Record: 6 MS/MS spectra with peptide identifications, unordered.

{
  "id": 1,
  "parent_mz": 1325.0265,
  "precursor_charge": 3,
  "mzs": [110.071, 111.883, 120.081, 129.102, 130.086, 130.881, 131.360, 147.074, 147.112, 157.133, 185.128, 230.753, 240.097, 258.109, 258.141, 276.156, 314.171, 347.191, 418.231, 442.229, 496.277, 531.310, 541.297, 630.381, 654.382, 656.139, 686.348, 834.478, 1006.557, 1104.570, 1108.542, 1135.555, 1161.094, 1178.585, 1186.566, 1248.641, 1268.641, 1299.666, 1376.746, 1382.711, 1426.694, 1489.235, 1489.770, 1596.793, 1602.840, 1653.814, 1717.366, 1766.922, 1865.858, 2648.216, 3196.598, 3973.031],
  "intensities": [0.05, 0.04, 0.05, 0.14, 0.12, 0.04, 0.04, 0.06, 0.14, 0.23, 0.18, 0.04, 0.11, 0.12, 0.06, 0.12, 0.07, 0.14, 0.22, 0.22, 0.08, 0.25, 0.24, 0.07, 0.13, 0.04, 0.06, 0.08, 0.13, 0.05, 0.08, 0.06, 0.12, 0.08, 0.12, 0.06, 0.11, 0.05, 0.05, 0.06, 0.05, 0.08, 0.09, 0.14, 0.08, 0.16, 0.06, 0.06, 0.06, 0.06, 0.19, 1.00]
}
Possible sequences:
1. AIEQVLQSEHIQLLGVHC[+71.0371]HIGSQIFDTAGFVLAAEK (prob. 90%)
Organism: Bacillus subtilis
Peak annotations:
  147.112 y1
  276.156 y2
  347.191 y3
  418.231 y4
  531.310 y5
  630.381 y6
  834.478 y8
  1006.557 y10
  1268.641 y12
  1766.922 y17
  185.128 b2
  314.171 b3
  442.229 b4
  541.297 b5
  654.382 b6
  1135.555 b10
  1248.641 b11
  3196.598 b29
  129.102 y1-18
  130.086 y1-17
  258.141 y2-18
  1104.570 y11-17
  157.133 a2
  240.097 EQ-18 internal
  258.109 EQ internal
  110.071 imm. H
  120.081 imm. F

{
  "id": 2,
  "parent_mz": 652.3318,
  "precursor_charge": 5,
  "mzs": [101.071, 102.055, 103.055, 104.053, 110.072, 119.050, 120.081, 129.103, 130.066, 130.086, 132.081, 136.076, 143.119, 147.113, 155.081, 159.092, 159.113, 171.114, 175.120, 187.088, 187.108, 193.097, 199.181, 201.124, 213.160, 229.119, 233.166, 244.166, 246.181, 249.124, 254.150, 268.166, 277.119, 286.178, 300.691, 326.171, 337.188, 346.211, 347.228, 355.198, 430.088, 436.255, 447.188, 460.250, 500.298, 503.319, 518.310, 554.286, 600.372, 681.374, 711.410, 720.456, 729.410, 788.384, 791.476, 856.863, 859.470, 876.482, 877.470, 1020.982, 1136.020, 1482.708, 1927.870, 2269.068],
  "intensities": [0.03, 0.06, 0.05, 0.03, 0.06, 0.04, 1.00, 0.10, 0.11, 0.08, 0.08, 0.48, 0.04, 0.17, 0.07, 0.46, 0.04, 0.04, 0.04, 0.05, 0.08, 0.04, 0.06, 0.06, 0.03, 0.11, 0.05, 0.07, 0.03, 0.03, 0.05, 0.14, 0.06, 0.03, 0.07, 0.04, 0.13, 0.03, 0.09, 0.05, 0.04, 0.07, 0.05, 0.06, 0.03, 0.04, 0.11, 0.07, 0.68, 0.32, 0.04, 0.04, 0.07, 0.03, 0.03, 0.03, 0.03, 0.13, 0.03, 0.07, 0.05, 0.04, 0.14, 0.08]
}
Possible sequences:
1. RFITYWGYQEHPYDALLDLFEPGVTVK (prob. 90%)
Modified residues: none
Mass error: -0.2 ppm
Organism: Bacillus subtilis
Order not fixed by the main ion series: R1-T4, W6-A15, L17-D18, G23-V24
Peak annotations:
  147.113 y1
  246.181 y2
  347.228 y3
  503.319 y5
  600.372 y6
  300.691 y6(2+)
  729.410 y7
  876.482 y8
  518.310 b4
  681.374 b5
  1927.870 b15
  1020.982 b16(2+)
  2269.068 b18
  129.103 y1-18
  130.086 y1-17
  711.410 y7-18
  859.470 y8-17
  500.298 b4-18
  155.081 PG internal
  201.124 VT internal
  229.119 LD internal
  249.124 FE-28 internal
  254.150 PGV internal
  277.119 FE internal
  355.198 PGVT internal
  447.188 PYDA internal
  101.071 imm. Q
  102.055 imm. E
  110.072 imm. H
  120.081 imm. F
  136.076 imm. Y
  159.092 imm. W

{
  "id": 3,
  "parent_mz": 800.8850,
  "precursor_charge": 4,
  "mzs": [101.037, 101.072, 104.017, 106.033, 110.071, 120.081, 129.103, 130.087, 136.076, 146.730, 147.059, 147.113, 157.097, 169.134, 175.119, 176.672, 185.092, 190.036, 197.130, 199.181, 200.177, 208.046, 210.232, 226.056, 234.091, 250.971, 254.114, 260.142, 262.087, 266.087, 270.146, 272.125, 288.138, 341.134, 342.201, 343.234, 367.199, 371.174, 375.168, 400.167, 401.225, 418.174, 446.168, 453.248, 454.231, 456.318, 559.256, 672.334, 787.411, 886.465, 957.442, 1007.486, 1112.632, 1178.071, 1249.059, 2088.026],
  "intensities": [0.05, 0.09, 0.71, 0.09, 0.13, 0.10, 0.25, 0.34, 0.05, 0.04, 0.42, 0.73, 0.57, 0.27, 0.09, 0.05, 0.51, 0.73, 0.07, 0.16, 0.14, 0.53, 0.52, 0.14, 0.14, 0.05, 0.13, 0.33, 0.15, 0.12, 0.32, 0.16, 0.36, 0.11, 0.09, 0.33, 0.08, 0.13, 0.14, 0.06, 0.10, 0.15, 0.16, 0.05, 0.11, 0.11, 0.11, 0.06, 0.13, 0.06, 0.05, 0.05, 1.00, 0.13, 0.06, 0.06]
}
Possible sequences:
1. SPSC[+71.0371]LLC[+71.0371]PVQQHC[+71.0371]SAFEEGTERELPVK (prob. 90%)
Organism: Bacillus subtilis
Peak annotations:
  147.113 y1
  343.234 y3
  456.318 y4
  1178.071 y20(2+)
  185.092 b2
  272.125 b3
  446.168 b4
  559.256 b5
  672.334 b6
  129.103 y1-18
  130.087 y1-17
  254.114 b3-18
  157.097 a2
  418.174 a4
  371.174 C[+71.0371]PV internal
  375.168 SC[+71.0371]L internal
  453.248 PVQQ internal
  101.072 imm. Q
  110.071 imm. H
  120.081 imm. F

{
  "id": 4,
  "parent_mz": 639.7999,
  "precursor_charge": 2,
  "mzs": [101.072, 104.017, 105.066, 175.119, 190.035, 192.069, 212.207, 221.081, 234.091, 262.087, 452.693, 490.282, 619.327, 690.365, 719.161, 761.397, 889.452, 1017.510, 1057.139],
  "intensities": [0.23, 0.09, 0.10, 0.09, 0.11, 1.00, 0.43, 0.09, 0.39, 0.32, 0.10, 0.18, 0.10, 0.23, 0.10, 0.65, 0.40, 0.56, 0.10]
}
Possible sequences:
1. SC[+71.0371]QQAAEMALR (prob. 90%)
Organism: Bacillus subtilis
Peak annotations:
  175.119 y1
  490.282 y4
  619.327 y5
  690.365 y6
  761.397 y7
  889.452 y8
  1017.510 y9
  262.087 b2
  234.091 a2
  101.072 imm. Q

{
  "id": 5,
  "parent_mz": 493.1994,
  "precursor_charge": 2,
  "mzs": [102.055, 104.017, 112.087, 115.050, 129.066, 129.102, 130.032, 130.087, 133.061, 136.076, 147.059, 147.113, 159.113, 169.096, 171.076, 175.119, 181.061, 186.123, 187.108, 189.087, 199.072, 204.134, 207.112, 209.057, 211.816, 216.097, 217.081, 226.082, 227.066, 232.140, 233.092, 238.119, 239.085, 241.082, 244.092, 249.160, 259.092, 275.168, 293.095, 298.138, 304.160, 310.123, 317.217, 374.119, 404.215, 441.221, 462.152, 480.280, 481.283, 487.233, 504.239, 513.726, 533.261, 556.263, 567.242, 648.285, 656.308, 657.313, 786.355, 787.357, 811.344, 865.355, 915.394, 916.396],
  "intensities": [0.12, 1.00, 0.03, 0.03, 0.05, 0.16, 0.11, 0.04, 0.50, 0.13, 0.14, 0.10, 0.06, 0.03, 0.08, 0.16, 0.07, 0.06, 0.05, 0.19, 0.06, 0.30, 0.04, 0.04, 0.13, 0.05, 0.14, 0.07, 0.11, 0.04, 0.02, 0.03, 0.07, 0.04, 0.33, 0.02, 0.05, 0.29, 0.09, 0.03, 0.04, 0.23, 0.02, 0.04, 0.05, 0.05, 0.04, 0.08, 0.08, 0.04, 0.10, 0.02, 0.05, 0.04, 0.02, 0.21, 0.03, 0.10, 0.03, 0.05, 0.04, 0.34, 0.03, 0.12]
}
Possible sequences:
1. C[+71.0371]YDEEAGK (prob. 90%)
Organism: Bacillus subtilis
Peak annotations:
  147.113 y1
  204.134 y2
  275.168 y3
  404.215 y4
  533.261 y5
  648.285 y6
  811.344 y7
  129.102 y1-18
  130.087 y1-17
  186.123 y2-18
  187.108 y2-17
  147.059 a1
  310.123 a2
  374.119 DEE internal
  102.055 imm. E
  136.076 imm. Y

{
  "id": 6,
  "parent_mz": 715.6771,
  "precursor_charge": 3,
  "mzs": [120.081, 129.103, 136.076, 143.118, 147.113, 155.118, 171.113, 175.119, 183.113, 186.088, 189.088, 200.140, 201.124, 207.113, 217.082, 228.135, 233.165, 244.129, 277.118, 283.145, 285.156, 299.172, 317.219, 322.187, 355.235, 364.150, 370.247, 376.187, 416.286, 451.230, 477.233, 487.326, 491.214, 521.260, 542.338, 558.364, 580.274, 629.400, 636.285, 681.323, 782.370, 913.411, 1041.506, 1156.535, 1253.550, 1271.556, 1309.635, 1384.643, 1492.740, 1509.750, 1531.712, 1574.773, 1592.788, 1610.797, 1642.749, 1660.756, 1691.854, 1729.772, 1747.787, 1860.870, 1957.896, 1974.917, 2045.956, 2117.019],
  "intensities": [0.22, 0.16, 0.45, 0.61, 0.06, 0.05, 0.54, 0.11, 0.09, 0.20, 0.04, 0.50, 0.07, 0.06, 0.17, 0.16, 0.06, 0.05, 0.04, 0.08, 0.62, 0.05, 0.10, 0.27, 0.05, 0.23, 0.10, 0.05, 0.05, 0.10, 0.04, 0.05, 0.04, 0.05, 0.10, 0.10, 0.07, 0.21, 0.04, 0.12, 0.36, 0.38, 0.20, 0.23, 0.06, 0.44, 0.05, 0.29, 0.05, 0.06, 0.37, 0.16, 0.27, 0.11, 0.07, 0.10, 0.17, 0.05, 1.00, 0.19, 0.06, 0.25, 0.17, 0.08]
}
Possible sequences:
1. VANISEFLDDKMTTEEFR (prob. 99%)
Modified residues: none
Mass error: -0.1 ppm
Organism: Bacillus subtilis
Order not fixed by the main ion series: none
Peak annotations:
  175.119 y1
  322.187 y2
  451.230 y3
  580.274 y4
  681.323 y5
  782.370 y6
  913.411 y7
  1041.506 y8
  521.260 y8(2+)
  1156.535 y9
  1271.556 y10
  636.285 y10(2+)
  1384.643 y11
  1531.712 y12
  1660.756 y13
  1747.787 y14
  1860.870 y15
  1974.917 y16
  2045.956 y17
  171.113 b2
  285.156 b3
  1253.550 y10-18
  1642.749 y13-18
  1729.772 y14-18
  1957.896 y16-17
  143.118 a2
  183.113 IS-18 internal
  186.088 AN internal
  189.088 SE-28 internal
  200.140 NI-28 internal
  201.124 IS internal
  217.082 SE internal
  228.135 NI internal
  244.129 DK internal
  277.118 EF internal
  299.172 ANI internal
  364.150 SEF internal
  376.187 FLD internal
  477.233 ISEF internal
  491.214 FLDD internal
  120.081 imm. F

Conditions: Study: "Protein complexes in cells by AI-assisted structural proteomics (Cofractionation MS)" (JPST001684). This one is from Bacillus subtilis subsp. subtilis str. 168. Enzyme: trypsin. Run on Q Exactive.